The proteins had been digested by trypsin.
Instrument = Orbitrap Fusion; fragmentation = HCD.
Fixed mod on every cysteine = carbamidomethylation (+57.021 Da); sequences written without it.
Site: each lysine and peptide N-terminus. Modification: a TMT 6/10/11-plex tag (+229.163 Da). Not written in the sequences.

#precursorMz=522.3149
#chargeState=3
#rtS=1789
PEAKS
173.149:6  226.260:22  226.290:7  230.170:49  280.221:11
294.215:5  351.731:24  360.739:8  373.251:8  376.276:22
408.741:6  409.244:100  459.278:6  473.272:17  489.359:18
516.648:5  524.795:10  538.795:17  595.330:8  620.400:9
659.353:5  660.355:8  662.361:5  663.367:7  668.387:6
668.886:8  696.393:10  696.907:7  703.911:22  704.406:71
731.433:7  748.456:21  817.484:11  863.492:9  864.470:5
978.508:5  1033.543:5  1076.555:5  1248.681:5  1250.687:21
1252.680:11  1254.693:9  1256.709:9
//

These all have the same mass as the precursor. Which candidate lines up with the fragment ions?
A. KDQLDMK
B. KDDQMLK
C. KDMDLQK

Best fit: B
Totals of matched b and y ions: 6 for A, 13 for B and 6 for C.

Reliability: 0.99
Peak identities: 230.17: intact tag, 294.22: b1++, 351.73: b2++, 376.28: y1, 409.24: b3++, 473.27: b4++, 489.36: y2, 516.65: p-NH3+++, 538.80: b5++, 595.33: b6++, 620.40: y3, 731.43: y4-NH3, 748.46: y4, 817.48: b3, 863.49: y5, 978.51: y6